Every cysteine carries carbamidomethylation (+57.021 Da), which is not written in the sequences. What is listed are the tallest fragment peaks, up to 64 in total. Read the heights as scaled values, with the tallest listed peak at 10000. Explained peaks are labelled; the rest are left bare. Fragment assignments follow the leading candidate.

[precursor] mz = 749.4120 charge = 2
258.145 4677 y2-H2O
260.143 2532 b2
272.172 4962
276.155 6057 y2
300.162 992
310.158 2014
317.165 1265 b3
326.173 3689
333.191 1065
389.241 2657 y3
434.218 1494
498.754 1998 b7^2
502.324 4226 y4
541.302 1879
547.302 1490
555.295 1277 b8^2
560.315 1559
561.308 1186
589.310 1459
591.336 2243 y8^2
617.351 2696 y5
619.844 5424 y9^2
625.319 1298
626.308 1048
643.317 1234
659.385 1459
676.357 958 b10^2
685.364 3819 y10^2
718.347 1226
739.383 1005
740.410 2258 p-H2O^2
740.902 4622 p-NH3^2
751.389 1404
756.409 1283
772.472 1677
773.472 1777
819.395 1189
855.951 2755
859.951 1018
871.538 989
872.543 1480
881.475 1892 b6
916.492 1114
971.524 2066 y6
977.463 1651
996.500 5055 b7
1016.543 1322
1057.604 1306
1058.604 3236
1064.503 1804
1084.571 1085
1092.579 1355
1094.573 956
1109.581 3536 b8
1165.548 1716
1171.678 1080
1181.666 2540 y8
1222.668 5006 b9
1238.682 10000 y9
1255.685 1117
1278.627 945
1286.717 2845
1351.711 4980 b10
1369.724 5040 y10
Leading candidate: KMGPLK(bio)DLLEK [fairly confident]
Modified residues: biotinylation on K6; Formula: C67H116N16O18S2; Error: -0.0 ppm; Explained intensity: 58%; Precursor neutral mass: 1496.809 Da; Order taken from the database: P4-L5

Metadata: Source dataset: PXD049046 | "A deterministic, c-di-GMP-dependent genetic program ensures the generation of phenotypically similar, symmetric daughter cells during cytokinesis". The sample analysed here came from Myxococcus xanthus. Conditions of this sample: material: cells; treatment: biotin 100 µM and cephalexin 35 µg/ml; time: 4 h; medium: 1% CTT liquid medium; extract: streptavidin enrichment of biotinylated proteins, on-bead tryptic digest. Proteins were proteolysed with trypsin. The spectra come from Orbitrap Exploris 480, and fragmentation was by HCD.